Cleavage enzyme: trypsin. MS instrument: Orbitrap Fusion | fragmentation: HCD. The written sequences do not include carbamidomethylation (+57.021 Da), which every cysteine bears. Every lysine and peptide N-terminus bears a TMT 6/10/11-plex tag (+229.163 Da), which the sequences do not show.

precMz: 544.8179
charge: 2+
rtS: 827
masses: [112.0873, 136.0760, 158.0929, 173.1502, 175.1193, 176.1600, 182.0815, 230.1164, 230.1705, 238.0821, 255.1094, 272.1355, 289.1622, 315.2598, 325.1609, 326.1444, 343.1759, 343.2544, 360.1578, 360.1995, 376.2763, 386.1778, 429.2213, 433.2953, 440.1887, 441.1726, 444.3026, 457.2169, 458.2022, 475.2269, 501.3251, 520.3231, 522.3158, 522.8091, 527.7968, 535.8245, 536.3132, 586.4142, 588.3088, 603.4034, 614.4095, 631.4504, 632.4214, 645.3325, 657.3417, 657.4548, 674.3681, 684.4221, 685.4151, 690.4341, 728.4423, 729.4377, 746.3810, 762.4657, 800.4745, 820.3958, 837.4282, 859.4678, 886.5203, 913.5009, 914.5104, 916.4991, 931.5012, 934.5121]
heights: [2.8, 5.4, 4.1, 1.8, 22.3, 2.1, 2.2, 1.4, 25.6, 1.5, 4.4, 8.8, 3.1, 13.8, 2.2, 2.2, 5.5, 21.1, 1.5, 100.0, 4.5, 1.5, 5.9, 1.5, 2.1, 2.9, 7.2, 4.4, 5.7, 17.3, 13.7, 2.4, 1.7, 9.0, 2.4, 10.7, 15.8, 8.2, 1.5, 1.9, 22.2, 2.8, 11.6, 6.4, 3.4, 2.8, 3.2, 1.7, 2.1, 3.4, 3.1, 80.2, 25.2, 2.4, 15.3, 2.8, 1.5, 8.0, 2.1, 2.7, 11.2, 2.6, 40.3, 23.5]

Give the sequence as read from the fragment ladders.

Precursor (2+) at m/z 544.8179: neutral mass 1087.621 Da.

y ions, from the C-terminus, starting at water plus a proton (19.018):
y1 175.1193: +156.1015 = R
y2 289.1622: +114.0429 = N
y3 360.1995: +71.0373 = A
y4 475.2269: +115.0274 = a mass that would fit D
y5 588.3088: +113.0819 = L/I
y6 645.3325: +57.0237 = G
y7 746.3810: +101.0485 = T
What remains between the final y ion and the whole peptide (MH+)? 342.25 = L/I with the terminal +229.16

b series | from N-terminus | start H+ (1.007):
b1 343.2544: +342.2471 = L/I with the terminal +229.16
b2 444.3026: +101.0482 = T
b3 501.3251: +57.0225 = G
b4 614.4095: +113.0844 = L/I
b5 729.4377: +115.0282 = a mass that would fit D
b6 800.4745: +71.0368 = A
b7 914.5104: +114.0359 = N
Delta mass, final b ion to full peptide (MH+ minus water): 156.11 = R

Reading, N- to C-terminus: LTGL[115.0282]ANR (unresolved stretches are given as masses). Mass does not tell L from I, so L stands for either.

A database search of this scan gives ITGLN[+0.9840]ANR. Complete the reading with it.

N[+0.9840] weighs 115.027, for the gap of 115.0282.
Peptide mass: 1087.619 Da (calculated).

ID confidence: almost certain
Ion assignments:
112.0873: Imm-R-NH3
158.0929: y1-NH3
175.1193: y1
230.1705: whole tag
272.1355: y2-NH3
289.1622: y2
315.2598: a1
343.1759: y3-NH3
343.2544: b1
360.1995: y3
444.3026: b2
457.2169: y4-H2O
458.2022: y4-NH3
475.2269: y4
501.3251: b3
586.4142: a4
588.3088: y5
614.4095: b4
645.3325: y6
729.4377: b5
746.3810: y7
800.4745: b6
886.5203: a7
914.5104: b7